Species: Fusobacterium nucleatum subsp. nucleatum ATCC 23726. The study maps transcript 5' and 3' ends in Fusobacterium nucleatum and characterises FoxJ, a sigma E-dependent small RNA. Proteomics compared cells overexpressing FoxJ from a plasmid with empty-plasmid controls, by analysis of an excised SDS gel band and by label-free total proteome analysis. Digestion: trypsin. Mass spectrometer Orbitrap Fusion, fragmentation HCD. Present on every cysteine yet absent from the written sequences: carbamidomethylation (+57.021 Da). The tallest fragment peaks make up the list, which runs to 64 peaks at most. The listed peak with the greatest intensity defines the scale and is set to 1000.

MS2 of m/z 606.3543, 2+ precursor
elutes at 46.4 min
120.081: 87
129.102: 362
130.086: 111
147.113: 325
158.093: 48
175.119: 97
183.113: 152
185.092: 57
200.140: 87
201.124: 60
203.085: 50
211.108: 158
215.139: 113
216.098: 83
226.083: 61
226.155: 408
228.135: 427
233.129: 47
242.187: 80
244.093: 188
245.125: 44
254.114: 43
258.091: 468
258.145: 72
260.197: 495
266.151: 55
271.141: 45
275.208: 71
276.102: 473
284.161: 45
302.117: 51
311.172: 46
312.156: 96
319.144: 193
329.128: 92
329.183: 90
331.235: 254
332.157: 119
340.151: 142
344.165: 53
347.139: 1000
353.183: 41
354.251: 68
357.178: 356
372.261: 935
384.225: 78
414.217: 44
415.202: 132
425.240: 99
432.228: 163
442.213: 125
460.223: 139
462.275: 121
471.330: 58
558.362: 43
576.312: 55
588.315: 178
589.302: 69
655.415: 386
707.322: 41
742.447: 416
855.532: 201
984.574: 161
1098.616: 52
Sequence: LNELSPSVPKK
How sure: secure, 99%
Alternatives: none in contention
Modifications: none; Elemental formula: C54H94N14O17; Calculated monoisotopic mass: 1210.6921 Da; Precursor mass error: +1.6 ppm; Share of listed intensity explained: 42%; Cleavages seen: 10 of 10; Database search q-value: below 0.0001; Taxon: Fusobacterium nucleatum
Assigned peaks:
* 129.102 = y1-H2O
* 130.086 = y1-NH3
* 147.113 = y1
* 200.140 = a2
* 211.108 = b2-NH3
* 228.135 = b2
* 266.151 = internal-PSV-H2O
* 275.208 = y2
* 284.161 = internal-PSV
* 329.183 = a3
* 340.151 = b3-NH3
* 354.251 = y3-H2O
* 357.178 = b3
* 372.261 = y3
* 471.330 = y4
* 558.362 = y5
* 655.415 = y6
* 742.447 = y7
* 855.532 = y8
* 984.574 = y9
* 1098.616 = y10